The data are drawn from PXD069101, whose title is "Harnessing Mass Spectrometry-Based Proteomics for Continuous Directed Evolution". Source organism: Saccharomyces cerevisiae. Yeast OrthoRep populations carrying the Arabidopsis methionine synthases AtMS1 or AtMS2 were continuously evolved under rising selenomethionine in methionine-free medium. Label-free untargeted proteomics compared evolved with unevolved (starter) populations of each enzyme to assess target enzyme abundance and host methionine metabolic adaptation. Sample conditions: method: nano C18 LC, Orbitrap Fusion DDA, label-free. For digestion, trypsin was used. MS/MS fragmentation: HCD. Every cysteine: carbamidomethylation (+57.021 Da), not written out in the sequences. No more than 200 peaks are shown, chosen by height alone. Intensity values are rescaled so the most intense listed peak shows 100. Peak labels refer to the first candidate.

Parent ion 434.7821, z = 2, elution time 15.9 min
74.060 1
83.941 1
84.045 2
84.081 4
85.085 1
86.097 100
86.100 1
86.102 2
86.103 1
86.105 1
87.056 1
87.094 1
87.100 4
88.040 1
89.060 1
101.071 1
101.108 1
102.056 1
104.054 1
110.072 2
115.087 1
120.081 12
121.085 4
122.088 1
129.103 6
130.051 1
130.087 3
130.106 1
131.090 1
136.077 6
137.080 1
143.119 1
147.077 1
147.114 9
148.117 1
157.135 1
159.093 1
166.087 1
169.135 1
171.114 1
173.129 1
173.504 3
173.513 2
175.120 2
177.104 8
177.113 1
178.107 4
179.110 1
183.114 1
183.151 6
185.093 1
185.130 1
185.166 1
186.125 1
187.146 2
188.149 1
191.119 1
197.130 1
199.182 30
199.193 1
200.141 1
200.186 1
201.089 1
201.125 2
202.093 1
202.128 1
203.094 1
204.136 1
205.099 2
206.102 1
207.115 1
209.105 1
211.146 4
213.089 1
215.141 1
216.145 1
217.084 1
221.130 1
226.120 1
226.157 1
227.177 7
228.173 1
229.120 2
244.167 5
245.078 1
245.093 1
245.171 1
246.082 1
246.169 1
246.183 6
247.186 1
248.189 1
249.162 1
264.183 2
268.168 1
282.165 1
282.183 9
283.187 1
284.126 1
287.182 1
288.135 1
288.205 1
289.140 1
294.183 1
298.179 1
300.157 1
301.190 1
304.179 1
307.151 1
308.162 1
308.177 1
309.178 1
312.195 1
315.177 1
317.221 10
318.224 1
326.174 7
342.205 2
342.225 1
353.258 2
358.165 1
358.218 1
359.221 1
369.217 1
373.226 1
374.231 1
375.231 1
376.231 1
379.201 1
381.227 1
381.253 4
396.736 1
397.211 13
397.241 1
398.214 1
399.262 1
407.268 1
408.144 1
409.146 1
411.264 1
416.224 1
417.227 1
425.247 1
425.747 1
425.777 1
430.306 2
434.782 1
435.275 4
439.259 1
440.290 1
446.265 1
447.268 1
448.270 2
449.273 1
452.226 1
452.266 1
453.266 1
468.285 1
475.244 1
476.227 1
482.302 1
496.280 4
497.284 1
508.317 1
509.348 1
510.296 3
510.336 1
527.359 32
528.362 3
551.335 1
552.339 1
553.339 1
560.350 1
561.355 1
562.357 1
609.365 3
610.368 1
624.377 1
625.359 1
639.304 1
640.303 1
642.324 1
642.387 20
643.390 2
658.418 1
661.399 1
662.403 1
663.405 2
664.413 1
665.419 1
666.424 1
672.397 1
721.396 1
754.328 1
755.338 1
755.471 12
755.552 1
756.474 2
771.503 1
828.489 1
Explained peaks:
y1	147.11
y2	246.18
y3	317.22
y4	430.31
y5	527.36
y5(2+)	264.18
y6	642.39
y7	755.47
b2	227.18
b3	342.21
b4	439.26
b5	552.34
y1-H2O	129.10
y1-NH3	130.09
y2-H2O	228.17
y5-NH3	510.34
y6-H2O	624.38
y6-NH3	625.36
a2	199.18
a4	411.26
prec-H2O(2+)	425.78
prec(2+)	434.78
internal AV-CO	143.12
internal IA-CO	157.14
internal AV	171.11
internal PI-CO	183.15
internal DP-CO	185.09
internal IA	185.13
internal LD-CO	201.13
internal PI	211.15
internal DP	213.09
internal LD	229.12
internal PIA	282.18
internal LDP	326.17
internal PIAV	381.25
internal DPIA	397.21
imm(K-NH3)	84.08
imm(L/I)	86.10
imm(D)	88.04
imm(K)	101.11
imm(K-NH3) M+1	85.09
y1-H2O M+1	130.11
y1-NH3 M+1	131.09
y1 M+1	148.12
a2 M+1	200.19
internal LD-CO M+1	202.13
y2 M+1	247.19
internal PIA M+1	283.19
y3 M+1	318.22
internal DPIA M+1	398.21
y5 M+1	528.36
y6 M+1	643.39
y7 M+1	756.47
ID: ILDPIAVK (confidence 0.99)
Monoisotopic mass: 867.5430 Da
Intensity explained: 68%
Observed mass: 867.550 Da
Stretches of unproven order: none